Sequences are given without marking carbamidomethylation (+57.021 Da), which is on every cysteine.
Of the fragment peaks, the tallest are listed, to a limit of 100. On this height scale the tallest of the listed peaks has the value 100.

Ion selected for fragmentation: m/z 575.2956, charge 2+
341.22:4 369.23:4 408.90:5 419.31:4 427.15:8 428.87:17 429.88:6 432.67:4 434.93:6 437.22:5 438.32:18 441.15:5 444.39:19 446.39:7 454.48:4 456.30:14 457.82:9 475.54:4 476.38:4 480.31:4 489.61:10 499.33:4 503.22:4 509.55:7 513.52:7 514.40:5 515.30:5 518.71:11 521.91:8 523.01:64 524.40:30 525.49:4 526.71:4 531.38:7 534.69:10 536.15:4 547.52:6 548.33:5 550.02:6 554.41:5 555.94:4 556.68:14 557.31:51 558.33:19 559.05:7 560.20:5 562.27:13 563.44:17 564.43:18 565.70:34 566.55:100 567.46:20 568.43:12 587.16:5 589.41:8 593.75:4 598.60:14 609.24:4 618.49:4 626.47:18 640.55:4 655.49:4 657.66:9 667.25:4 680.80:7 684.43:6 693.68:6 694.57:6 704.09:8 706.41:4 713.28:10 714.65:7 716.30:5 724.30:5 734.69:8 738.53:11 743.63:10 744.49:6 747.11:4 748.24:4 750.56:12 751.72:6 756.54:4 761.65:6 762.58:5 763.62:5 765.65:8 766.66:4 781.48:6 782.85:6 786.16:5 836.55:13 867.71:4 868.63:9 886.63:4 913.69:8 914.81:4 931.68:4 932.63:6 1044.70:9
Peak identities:
y4	437.22
y5	524.40
y9	836.55
b5	456.30
b7	626.47
b11	1044.70
y4-H2O	419.31
b5-H2O	438.32
precursor-H2O^2+	566.55
y5 13C	525.49
Putative IDs:
1. EAIAAGLSSMLS - 99%
Modified residues: none
Formula: C48H84N12O18S
Precursor mass error: +1.7 ppm
Matched intensity: 22%
Bonds covered: 5 of 11
From protein: Chalcone isomerase domain-containing protein (SELMODRAFT_428339, D8T2I6)
Position in protein: 228-239
Protein's organism: Selaginella moellendorffii
Order taken from the database: E1-I3, G6-L7, S9-L11

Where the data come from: The analysed material came from Selaginella moellendorffii. Protein cleavage by trypsin. Instrument used: Orbitrap Fusion Lumos. MS2 resolution: low (0.5 m/z tolerance).